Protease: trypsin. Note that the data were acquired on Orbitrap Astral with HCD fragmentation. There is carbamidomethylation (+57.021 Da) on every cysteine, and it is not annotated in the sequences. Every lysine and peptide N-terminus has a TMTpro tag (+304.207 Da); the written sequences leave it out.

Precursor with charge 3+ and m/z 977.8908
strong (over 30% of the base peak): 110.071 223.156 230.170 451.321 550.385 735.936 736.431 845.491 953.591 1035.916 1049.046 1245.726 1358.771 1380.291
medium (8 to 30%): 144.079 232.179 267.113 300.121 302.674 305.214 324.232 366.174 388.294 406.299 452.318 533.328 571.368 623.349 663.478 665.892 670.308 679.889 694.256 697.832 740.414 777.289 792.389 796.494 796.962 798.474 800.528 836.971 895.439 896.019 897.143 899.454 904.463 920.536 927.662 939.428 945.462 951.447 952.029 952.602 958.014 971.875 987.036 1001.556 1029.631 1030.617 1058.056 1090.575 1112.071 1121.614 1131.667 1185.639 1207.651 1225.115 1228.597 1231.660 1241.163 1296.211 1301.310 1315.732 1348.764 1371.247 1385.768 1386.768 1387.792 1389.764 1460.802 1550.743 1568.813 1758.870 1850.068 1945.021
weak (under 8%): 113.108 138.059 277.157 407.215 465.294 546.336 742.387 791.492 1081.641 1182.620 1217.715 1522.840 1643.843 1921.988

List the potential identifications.
TKDEYLINSQTTEHIVK
Chance of being right: 99%

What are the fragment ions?
  451.32 y(1)
  550.39 y(2)
  663.48 y(3)
  800.53 y(4)
  465.29 y(5)^2
  1030.62 y(6)
  1131.67 y(7)
  1460.80 y(10)
  953.59 b(3)
  623.35 b(5)^2
  1358.77 b(6)
  679.89 b(6)^2
  736.43 b(7)^2
  836.97 b(9)^2
  1241.16 b(16)^2
  1058.06 b(13)-NH3^2
  1182.62 b(15)-H2O^2
  971.88 p-H2O^3
  110.07 imm H
  305.21 cleaved tag

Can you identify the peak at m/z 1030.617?
m/z 1030.617 is assigned as y(6), that is, the last 6 residues (TEHIVK), charge 1+.

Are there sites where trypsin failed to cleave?
Yes: after K2 (1 in all).

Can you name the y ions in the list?
y1, y2, y3, y4, y5, y6, y7 and y10.

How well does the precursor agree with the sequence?
That is an error of -1.0 ppm, since the calculated m/z is 977.8918.